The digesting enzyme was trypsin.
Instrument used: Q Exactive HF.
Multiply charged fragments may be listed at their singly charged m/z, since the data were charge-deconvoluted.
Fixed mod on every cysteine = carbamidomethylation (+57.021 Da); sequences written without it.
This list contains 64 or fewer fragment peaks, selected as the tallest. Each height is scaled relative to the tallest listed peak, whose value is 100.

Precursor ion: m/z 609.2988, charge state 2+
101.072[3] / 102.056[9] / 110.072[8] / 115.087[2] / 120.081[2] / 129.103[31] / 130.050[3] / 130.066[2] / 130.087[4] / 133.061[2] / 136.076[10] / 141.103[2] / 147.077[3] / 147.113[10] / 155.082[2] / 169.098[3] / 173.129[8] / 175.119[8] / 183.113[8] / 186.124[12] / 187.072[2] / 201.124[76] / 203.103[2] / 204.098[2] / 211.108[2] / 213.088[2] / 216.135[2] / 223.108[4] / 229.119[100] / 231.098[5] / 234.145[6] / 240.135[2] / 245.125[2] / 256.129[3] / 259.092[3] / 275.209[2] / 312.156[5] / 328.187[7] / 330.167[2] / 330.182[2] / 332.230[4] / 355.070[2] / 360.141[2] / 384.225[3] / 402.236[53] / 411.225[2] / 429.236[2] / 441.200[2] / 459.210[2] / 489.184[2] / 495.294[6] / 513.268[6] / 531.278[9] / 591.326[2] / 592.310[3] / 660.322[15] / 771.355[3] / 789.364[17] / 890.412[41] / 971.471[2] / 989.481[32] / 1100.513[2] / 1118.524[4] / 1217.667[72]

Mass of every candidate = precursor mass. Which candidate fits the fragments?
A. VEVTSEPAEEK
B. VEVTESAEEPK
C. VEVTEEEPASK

C, namely VEVTEEEPASK.

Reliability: 0.99
Assigned peaks: 102.06 immonium E, 129.10 y1-H2O, 130.09 y1-NH3, 141.10 int PA-CO, 147.11 y1, 169.10 int PA, 201.12 a2, 203.10 int TE-CO, 211.11 b2-H2O, 213.09 int TE-H2O, 216.14 y2-H2O, 229.12 b2, 231.10 int TE, 234.15 y2, 256.13 int PAS, 259.09 int EE, 312.16 int EVT-H2O, 328.19 b3, 330.17 int EVT, 360.14 int TEE, 384.23 y4-H2O, 402.24 y4, 411.23 b4-H2O, 429.24 b4, 459.21 int EVTE, 489.18 int TEEE, 513.27 y5-H2O, 531.28 y5, 660.32 y6, 771.36 y7-H2O, 789.36 y7, 890.41 y8, 971.47 y9-H2O, 989.48 y9, 1100.51 y10-H2O, 1118.52 y10